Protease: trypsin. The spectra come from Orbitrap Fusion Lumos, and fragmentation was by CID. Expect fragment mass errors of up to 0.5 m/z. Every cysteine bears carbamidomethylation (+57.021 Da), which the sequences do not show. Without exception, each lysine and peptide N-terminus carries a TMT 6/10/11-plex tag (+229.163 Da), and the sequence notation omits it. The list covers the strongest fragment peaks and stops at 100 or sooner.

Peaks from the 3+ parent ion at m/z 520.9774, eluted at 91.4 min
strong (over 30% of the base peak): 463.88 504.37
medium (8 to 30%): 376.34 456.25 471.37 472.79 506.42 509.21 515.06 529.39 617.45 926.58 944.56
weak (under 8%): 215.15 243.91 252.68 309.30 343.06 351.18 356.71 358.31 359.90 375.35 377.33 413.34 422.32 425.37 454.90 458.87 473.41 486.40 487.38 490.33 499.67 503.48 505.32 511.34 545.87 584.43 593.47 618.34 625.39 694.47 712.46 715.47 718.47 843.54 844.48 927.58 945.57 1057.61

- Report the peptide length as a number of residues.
  10 residues in total.

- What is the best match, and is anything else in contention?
  QLPGSMTIQK 99%

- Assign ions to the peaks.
  252.68 (y2^2+); 309.30 (y3^2+); 359.90 (y4^2+); 376.34 (y1); 377.33 (y1 M+1); 413.34 (b6-H2O^2+); 422.32 (b6^2+); 463.88 (b7-H2O^2+); 471.37 (b2); 472.79 (b7^2+); 487.38 (y2-NH3); 504.37 (y2); 505.32 (y2 M+1); 515.06 (prec-H2O^3+); 529.39 (b8^2+); 584.43 (b9-H2O^2+); 617.45 (y3); 618.34 (y3 M+1); 712.46 (b5); 718.47 (y4); 843.54 (b6); 844.48 (b6 M+1); 926.58 (b7-H2O); 927.58 (b7-H2O M+1); 944.56 (b7); 945.57 (b7 M+1); 1057.61 (b8)

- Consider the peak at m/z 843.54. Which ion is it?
  Peak at m/z 843.54, assigned b6: the first 6 residues (QLPGSM), charge 1+.

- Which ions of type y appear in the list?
  y1, y2, y3 and y4.

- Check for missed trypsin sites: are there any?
  The peptide contains none.

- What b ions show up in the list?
  b2, b5, b6, b7 and b8.